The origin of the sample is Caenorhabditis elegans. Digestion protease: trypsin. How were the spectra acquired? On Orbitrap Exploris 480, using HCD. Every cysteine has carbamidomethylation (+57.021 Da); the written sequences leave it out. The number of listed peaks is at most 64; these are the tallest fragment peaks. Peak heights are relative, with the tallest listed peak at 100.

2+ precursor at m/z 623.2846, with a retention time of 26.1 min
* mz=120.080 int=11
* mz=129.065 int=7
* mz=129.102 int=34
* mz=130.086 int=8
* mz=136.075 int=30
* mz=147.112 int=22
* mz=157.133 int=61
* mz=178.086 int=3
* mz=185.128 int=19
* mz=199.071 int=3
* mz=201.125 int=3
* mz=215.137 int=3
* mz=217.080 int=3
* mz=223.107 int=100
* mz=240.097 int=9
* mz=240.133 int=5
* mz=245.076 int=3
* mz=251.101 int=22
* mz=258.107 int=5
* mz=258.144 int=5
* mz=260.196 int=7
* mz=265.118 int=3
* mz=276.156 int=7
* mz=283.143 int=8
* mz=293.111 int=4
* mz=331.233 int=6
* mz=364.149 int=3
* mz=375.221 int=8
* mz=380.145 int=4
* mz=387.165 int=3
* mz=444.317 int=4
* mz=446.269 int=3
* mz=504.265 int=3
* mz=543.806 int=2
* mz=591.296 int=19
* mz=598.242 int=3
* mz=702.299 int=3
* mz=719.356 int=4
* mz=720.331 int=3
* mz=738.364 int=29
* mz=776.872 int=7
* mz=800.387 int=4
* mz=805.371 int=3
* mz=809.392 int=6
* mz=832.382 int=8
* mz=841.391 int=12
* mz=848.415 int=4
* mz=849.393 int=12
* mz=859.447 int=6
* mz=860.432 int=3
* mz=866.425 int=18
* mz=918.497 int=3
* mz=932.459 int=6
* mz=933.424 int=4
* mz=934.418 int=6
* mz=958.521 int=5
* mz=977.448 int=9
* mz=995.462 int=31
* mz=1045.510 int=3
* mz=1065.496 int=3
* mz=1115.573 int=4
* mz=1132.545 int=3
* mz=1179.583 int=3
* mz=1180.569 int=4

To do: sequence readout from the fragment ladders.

Precursor at m/z 623.2846 and 2+, hence neutral mass 1244.555 Da.

y ladder (C-terminus first), start = water + proton (19.018):
y1 147.112: +128.094 = K
y2 276.156: +129.044 = E
y3 375.221: +99.065 = V
y4 504.265: +129.044 = E
y5 591.296: +87.031 = S
y6 738.364: +147.068 = F
y7 866.425: +128.061 = Q
y8 995.462: +129.037 = E
From: last y ion; to: whole peptide (MH+); difference: 250.10 = perhaps S + Y (order unknown)

b ions: N-terminus first, starting mass one proton (1.007):
b2 251.101: +250.094 = perhaps S + Y (order unknown)
b3 380.145: +129.044 = E

Putting the steps together: (250.094 Da)EQFSEVEK. This is not a full sequence.

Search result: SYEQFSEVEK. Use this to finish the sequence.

250.094: SY, 250.095 by calculation
Whole peptide: calculated 1244.556 Da, measured 1244.555.

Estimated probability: 99%
Fragment annotation: 120.080 is immonium F | 129.102 is y_1-18 | 130.086 is y_1-17 | 136.075 is immonium Y | 147.112 is y_1 | 199.071 is internal SE-18 | 217.080 is internal SE | 223.107 is a_2 | 240.097 is internal EQ-18 | 251.101 is b_2 | 258.107 is internal EQ | 258.144 is y_2-18 | 265.118 is internal YE-28 | 276.156 is y_2 | 293.111 is internal YE | 364.149 is internal FSE | 375.221 is y_3 | 380.145 is b_3 | 504.265 is y_4 | 591.296 is y_5 | 738.364 is y_6 | 848.415 is y_7-18 | 849.393 is y_7-17 | 866.425 is y_7 | 977.448 is y_8-18 | 995.462 is y_8